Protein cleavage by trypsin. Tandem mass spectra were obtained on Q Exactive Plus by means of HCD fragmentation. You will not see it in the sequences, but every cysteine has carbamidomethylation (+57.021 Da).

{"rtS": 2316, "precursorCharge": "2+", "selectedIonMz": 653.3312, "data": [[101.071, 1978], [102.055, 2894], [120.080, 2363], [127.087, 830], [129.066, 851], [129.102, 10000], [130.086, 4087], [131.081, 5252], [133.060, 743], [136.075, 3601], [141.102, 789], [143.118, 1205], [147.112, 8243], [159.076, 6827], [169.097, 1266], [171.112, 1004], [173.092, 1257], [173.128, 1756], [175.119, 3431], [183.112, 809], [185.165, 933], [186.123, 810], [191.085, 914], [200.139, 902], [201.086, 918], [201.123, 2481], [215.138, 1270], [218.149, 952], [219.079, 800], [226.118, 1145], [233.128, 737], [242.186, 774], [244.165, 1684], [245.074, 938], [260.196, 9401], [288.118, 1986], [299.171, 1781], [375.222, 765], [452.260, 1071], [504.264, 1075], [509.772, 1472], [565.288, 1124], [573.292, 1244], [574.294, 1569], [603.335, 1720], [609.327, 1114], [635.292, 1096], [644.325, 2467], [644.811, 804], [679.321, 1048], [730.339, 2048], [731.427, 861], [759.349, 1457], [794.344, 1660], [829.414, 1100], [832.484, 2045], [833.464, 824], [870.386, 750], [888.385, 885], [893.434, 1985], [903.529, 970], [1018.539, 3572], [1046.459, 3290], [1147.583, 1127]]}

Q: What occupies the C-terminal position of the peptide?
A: Lysine (K).

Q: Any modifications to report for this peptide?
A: Yes. Modification list: deamidation on N4 and deamidation on N10.

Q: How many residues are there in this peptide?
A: It has 12 residues.

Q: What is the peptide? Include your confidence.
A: {"SAEN[Deamidated]ATKVEN[Deamidated]IK": "high"}

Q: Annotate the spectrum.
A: 147.11 is y1; 260.20 is y2; 375.22 is y3; 504.26 is y4; 603.34 is y5; 731.43 is y6; 452.26 is y8++; 1018.54 is y9; 509.77 is y9++; 1147.58 is y10; 574.29 is y10++; 159.08 is b2; 288.12 is b3; 1046.46 is b10; 129.10 is y1-H2O; 130.09 is y1-NH3; 242.19 is y2-H2O; 565.29 is y10-H2O++; 131.08 is a2; 644.33 is p-H2O++; 644.81 is p-NH3++; 173.09 is int AT; 201.09 is int AE; 245.07 is int EN[Deamidated]; 102.06 is imm(E)

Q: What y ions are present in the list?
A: y1, y2, y3, y4, y5, y6, y8, y9 and y10.

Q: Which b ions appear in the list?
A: b2, b3 and b10.

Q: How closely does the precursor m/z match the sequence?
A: Since the calculated m/z is 653.3303, the error works out to +1.4 ppm.